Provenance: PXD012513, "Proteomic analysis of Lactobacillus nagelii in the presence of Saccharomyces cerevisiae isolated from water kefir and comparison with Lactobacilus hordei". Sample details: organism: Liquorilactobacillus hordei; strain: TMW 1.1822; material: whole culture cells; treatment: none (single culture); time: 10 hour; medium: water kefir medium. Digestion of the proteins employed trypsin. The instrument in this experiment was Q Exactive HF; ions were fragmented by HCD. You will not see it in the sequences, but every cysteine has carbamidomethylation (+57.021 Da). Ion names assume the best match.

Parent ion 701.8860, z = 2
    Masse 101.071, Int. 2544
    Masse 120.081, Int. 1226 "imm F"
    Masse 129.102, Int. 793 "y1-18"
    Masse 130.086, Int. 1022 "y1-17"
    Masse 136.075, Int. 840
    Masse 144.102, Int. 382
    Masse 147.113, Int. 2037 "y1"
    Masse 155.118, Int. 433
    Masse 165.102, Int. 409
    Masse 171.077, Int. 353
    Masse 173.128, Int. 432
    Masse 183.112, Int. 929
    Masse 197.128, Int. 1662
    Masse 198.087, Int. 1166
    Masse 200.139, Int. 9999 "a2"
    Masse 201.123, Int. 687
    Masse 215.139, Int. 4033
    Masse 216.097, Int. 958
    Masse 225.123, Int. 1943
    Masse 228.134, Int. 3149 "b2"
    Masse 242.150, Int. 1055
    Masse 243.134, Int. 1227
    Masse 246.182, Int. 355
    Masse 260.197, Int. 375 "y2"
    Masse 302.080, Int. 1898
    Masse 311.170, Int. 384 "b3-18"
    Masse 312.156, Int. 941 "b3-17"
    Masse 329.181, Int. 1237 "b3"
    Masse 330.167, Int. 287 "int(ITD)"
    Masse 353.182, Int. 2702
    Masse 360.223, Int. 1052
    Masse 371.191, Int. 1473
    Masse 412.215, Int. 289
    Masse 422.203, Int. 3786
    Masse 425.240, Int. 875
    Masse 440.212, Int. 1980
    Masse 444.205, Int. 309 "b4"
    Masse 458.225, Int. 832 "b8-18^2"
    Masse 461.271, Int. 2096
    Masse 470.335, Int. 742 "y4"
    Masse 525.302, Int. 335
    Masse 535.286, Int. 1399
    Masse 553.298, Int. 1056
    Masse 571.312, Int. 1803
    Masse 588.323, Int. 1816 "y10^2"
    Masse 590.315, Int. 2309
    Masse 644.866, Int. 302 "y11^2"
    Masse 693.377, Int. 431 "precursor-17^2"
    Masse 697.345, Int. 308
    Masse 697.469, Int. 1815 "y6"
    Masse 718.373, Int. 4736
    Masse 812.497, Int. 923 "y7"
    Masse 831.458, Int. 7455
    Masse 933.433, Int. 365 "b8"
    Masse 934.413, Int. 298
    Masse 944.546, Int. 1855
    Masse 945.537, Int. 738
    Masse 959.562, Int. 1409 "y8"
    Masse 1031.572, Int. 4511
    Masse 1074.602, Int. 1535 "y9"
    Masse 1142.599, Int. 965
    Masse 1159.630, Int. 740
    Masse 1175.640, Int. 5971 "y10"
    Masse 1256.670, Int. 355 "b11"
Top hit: NITDFDARPLLK
Match confidence: secure, 99%
Alternative assignments: none found
PTMs: none
Elemental formula: C63H103N17O19
Theoretical neutral mass: 1401.7616 Da
Precursor mass error: -3.0 ppm
Intensity explained: 37%
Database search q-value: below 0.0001
Protein: Nicotinate phosphoribosyltransferase (BSQ49_02685, A0A3Q8C8T5)
Precursor neutral mass: 1401.757 Da